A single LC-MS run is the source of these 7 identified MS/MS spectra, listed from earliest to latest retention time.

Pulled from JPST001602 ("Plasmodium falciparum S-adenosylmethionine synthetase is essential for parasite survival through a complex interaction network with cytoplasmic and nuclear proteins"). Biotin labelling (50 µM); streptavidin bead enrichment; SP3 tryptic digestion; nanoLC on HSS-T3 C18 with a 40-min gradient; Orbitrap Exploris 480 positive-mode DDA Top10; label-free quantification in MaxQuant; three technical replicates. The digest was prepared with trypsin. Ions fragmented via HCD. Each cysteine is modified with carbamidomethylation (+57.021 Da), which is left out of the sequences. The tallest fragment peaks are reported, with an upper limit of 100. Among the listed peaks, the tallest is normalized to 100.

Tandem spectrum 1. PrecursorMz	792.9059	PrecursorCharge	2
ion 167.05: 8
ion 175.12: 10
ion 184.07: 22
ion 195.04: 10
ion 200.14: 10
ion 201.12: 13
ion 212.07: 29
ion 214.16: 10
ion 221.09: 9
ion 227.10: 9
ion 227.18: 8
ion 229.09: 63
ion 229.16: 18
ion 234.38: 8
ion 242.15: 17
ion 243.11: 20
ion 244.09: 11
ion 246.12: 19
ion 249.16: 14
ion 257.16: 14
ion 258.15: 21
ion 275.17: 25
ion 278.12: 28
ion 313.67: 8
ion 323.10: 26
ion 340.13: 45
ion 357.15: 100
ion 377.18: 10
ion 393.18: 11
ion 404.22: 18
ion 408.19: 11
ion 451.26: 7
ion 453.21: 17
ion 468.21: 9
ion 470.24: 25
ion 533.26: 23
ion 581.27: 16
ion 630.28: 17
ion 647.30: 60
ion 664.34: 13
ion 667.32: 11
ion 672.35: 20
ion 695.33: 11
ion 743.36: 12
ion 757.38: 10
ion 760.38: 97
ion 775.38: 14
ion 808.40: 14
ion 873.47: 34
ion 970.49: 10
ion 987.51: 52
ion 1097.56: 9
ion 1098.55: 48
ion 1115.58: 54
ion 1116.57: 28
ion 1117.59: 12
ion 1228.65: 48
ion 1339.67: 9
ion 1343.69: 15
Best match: NNQLQNILNEEQK (prob. 0.99)
Backbone bonds with an ion: 10 of 12
Residues whose order the peaks leave open: Q12-K13
Interpreted peaks: 212.07: b2-NH3; 214.16: int. QL-CO; 229.09: b2; 242.15: int. QL; 243.11: int. NQ; 244.09: int. NE; 257.16: y2-H2O; 258.15: y2-NH3; 275.17: y2; 340.13: b3-NH3; 357.15: b3; 404.22: y3; 453.21: b4-NH3; 470.24: b4; 533.26: y4; 581.27: b5-NH3; 630.28: y5-NH3; 647.30: y5; 743.36: y6-NH3; 760.38: y6; 808.40: b7-NH3; 873.47: y7; 970.49: y8-NH3; 987.51: y8; 1097.56: y9-H2O; 1098.55: y9-NH3; 1115.58: y9; 1228.65: y10

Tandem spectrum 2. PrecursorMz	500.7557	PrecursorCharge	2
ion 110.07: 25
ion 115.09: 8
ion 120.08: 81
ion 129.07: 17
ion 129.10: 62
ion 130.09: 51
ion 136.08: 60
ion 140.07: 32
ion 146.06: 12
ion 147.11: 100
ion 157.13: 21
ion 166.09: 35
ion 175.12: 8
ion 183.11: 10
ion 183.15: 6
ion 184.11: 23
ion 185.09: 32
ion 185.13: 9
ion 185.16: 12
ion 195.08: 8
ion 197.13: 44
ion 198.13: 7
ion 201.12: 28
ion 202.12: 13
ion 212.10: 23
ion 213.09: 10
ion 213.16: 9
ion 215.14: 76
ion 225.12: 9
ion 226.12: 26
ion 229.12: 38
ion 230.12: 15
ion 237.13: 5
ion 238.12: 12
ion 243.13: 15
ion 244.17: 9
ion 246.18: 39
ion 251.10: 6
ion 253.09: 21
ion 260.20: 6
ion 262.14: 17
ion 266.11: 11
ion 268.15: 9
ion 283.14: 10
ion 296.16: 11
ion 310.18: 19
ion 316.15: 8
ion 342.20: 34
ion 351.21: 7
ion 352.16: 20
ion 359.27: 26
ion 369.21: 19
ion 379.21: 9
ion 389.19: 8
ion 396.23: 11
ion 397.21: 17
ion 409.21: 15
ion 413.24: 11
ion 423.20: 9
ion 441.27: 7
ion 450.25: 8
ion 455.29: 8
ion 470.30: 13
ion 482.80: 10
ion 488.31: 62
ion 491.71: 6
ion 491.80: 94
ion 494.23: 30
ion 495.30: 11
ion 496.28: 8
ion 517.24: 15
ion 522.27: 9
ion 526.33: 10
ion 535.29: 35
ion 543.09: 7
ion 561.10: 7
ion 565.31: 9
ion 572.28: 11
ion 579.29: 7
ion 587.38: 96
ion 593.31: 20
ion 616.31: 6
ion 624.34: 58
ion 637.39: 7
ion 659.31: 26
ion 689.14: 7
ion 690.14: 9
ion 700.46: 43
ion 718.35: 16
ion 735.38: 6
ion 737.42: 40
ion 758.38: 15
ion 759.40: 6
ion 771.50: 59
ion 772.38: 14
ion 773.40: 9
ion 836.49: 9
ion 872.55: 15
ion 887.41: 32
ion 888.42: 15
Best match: IDISYFDK (prob. 0.99)
Backbone bonds with an ion: 7 of 7
Residues whose order the peaks leave open: none
Interpreted peaks: 120.08: immonium F; 129.10: y1-H2O; 130.09: y1-NH3; 136.08: immonium Y; 147.11: y1; 201.12: a2; 229.12: b2; 262.14: y2; 316.15: int. DIS; 342.20: b3; 409.21: y3; 572.28: y4; 659.31: y5; 772.38: y6; 887.41: y7

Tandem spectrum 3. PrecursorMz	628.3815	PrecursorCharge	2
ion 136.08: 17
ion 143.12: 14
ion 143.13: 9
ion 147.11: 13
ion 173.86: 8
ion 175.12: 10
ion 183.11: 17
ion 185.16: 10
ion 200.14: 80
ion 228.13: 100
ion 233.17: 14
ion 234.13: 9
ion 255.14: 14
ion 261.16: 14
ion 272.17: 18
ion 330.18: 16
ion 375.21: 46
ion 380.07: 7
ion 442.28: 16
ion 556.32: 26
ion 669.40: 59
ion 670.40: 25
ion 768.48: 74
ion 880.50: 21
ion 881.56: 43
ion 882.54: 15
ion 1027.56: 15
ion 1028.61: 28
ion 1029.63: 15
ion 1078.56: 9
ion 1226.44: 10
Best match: LNFLVLNGIPR (prob. 0.99)
Backbone bonds with an ion: 7 of 10
Residues whose order the peaks leave open: L1-N2, N7-I9
Interpreted peaks: 175.12: y1; 200.14: a2; 228.13: b2; 233.17: int. FL-CO; 255.14: y2-NH3; 261.16: int. FL; 272.17: y2; 375.21: b3; 556.32: y5; 669.40: y6; 768.48: y7; 881.56: y8

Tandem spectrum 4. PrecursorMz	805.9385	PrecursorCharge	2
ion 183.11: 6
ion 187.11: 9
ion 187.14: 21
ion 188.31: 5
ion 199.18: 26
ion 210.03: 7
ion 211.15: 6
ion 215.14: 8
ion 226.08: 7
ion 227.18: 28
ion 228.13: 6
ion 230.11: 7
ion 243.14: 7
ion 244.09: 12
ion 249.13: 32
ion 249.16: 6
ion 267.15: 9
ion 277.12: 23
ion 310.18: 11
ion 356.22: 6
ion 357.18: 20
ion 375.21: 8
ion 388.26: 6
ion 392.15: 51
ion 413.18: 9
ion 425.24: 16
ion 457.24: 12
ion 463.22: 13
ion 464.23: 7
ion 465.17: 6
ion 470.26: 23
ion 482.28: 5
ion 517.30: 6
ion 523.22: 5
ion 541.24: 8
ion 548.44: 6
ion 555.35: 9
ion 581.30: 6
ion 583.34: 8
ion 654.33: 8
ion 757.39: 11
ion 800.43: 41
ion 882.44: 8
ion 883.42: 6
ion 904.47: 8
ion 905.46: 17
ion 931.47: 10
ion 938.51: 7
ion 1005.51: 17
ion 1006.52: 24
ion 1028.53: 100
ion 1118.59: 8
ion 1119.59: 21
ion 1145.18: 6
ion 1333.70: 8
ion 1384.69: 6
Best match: LLENIPMPWEQIK (prob. 0.99)
Backbone bonds with an ion: 8 of 12
Residues whose order the peaks leave open: P8-W9, Q11-K13
Interpreted peaks: 199.18: a2; 227.18: b2; 356.22: b3; 357.18: int. LEN; 388.26: y3; 470.26: b4; 517.30: y4; 541.24: int. PWEQ; 555.35: a5; 583.34: b5; 654.33: int. PWEQI; 800.43: y6; 931.47: y7; 1028.53: y8; 1384.69: y11
Probably mixed in: FEDVLTFSNVFYK [z=2] - 277.12: b2; 310.18: y2; 392.15: b3; 457.24: y3; 757.39: y6; 1005.51: y8; 1118.59: y9

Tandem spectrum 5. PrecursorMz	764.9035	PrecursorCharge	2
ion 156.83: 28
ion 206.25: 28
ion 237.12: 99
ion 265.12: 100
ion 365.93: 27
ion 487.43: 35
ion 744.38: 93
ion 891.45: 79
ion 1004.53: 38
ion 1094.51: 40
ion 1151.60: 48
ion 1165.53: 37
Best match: TYIFIFPEELEK (prob. 0.90)
Backbone bonds with an ion: 5 of 11
Residues whose order the peaks leave open: T1-Y2, P7-K12
Interpreted peaks: 237.12: a2; 265.12: b2; 744.38: y6; 891.45: y7; 1004.53: y8; 1151.60: y9

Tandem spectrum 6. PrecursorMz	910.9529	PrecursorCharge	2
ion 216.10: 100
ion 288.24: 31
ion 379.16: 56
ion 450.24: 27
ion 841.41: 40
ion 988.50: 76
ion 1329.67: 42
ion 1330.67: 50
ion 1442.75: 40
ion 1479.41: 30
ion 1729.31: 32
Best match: SQYINNIFYLFNER (prob. 0.90)
Backbone bonds with an ion: 5 of 13
Residues whose order the peaks leave open: S1-Q2, N5-I7, Y9-R14
Interpreted peaks: 216.10: b2; 379.16: b3; 841.41: y6; 988.50: y7; 1329.67: y10; 1330.67: y10 13C; 1442.75: y11

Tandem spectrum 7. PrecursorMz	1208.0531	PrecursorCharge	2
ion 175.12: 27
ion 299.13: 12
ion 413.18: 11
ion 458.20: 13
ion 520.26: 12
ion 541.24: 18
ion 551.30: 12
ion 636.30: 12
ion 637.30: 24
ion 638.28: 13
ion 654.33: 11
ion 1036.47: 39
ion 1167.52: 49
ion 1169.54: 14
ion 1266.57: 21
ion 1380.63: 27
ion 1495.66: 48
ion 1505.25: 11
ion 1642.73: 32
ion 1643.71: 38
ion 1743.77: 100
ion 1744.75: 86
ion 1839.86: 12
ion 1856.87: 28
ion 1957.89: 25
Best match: GANNTTITFDNVMSSVENMVDR (prob. 0.99)
Backbone bonds with an ion: 11 of 21
Residues whose order the peaks leave open: G1-T5, S14-N18, M19-D21
Interpreted peaks: 175.12: y1; 458.20: b5; 520.26: y4; 541.24: b6-H2O; 654.33: b7-H2O; 1036.47: y9; 1167.52: y10; 1266.57: y11; 1380.63: y12; 1495.66: y13; 1642.73: y14; 1743.77: y15; 1839.86: y16-NH3; 1856.87: y16; 1957.89: y17